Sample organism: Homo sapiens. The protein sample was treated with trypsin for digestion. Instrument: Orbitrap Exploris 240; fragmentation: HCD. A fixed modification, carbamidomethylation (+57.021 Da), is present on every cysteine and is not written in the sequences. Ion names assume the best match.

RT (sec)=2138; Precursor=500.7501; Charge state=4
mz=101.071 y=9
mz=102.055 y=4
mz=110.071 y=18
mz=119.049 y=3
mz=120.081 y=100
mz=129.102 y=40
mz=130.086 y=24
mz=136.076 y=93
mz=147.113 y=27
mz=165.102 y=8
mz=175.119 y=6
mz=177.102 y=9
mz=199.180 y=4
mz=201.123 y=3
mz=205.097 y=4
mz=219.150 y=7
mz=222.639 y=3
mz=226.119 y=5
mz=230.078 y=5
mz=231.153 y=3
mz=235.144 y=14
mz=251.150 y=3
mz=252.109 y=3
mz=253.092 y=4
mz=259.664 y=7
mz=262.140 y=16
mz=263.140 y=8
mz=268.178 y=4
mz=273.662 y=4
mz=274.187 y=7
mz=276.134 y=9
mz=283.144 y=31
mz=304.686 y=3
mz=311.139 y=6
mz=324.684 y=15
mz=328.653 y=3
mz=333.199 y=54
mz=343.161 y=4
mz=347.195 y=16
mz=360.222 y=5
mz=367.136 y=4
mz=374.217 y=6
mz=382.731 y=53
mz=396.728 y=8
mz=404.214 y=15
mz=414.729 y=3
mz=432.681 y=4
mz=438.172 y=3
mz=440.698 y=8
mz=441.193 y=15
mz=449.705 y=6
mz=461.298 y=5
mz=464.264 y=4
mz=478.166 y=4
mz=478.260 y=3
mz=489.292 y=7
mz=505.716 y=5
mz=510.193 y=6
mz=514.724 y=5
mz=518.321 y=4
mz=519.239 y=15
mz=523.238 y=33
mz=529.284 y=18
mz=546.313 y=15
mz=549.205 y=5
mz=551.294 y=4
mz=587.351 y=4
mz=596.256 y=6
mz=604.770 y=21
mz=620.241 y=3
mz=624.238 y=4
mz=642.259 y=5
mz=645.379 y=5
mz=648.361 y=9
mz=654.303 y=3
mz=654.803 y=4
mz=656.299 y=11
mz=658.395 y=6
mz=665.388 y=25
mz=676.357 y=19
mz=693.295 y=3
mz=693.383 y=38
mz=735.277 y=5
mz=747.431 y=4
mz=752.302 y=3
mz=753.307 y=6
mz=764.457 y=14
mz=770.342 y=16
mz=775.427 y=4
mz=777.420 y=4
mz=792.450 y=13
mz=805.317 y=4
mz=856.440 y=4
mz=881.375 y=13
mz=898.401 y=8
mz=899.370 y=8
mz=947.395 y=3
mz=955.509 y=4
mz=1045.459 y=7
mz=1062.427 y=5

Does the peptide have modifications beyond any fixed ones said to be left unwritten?
No, nothing to report.

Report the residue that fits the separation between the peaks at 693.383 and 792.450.
Observed 99.067, residue mass 99.068, matched to valine (V).

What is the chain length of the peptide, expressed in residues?
Its length is 17 residues.

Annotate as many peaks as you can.
* 147.113 = y1
* 262.140 = y2
* 404.214 = y4
* 519.239 = y5
* 656.299 = y6
* 328.653 = y6^2
* 770.342 = y7
* 898.401 = y8
* 449.705 = y8^2
* 1045.459 = y9
* 523.238 = y9^2
* 604.770 = y10^2
* 654.303 = y11^2
* 489.292 = b4
* 546.313 = b5
* 273.662 = b5^2
* 693.383 = b6
* 347.195 = b6^2
* 792.450 = b7
* 396.728 = b7^2
* 955.509 = b8
* 478.260 = b8^2
* 129.102 = y1-18
* 130.086 = y1-17
* 881.375 = y8-17
* 440.698 = y8-18^2
* 441.193 = y8-17^2
* 514.724 = y9-17^2
* 596.256 = y10-17^2
* 268.178 = b2-17
* 529.284 = b5-17
* 676.357 = b6-17
* 775.427 = b7-17
* 461.298 = a4
* 518.321 = a5
* 665.388 = a6
* 764.457 = a7
* 177.102 = internal GF-28
* 205.097 = internal GF
* 235.144 = internal VY-28
* 252.109 = internal NH
* 253.092 = internal HD
* 263.140 = internal VY
* 276.134 = internal FQ
* 283.144 = internal YF-28
* 311.139 = internal YF
* 367.136 = internal NHD
* 438.172 = internal NHDA
* 101.071 = imm. Q
* 110.071 = imm. H
* 120.081 = imm. F
* 136.076 = imm. Y
* 654.803 = y11^2 M+1

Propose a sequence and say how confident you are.
  KRGFGFVYFQNHDAADK 99%

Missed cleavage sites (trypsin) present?
The count is 2, after K1 and R2.

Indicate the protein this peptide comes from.
Heterogeneous nuclear ribonucleoprotein A0 (HNRNPA0, Q13151), residues 138 to 154.

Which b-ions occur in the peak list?
b4, b5, b6, b7 and b8.